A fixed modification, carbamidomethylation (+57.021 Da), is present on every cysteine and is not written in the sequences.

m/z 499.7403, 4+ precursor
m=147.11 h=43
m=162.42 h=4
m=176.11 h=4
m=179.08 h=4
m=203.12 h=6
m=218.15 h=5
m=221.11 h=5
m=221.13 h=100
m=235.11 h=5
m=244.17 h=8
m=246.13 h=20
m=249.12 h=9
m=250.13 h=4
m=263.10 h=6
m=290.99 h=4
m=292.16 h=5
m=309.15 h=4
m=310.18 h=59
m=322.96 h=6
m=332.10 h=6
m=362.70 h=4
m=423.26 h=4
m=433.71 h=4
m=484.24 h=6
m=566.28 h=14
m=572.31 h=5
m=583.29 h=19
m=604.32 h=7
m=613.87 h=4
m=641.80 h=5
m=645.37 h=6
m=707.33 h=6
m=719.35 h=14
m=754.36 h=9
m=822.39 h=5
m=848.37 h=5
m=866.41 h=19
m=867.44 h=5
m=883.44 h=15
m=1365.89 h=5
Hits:
#1 TFDGKRFDFQGNCIYK [0.90]
Mods: only the fixed ones | Monoisotopic mass: 1994.9309 Da | Precursor error: +0.6 ppm | Matched intensity: 60% | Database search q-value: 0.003 | Precursor neutral mass: 1994.932 Da | Residues the ladder does not order: T1-F2, D3-D8, F9-Q10, G11-N12
Interpreted peaks: 147.11 = y1; 221.13 = a2; 235.11 = FD-CO internal; 249.12 = b2; 263.10 = FD internal; 292.16 = y2-H2O; 310.18 = y2; 332.10 = GNC internal; 423.26 = y3; 484.24 = b8^2+; 583.29 = y4; 641.80 = b11-NH3^2+; 707.33 = b12^2+; 754.36 = y6

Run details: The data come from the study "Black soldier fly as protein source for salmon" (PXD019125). Sample organism: Salmo salar. Conditions of this sample: material: skin mucus; time: 7 weeks of feeding. The digestion used trypsin. Acquisition: HCD on Q Exactive.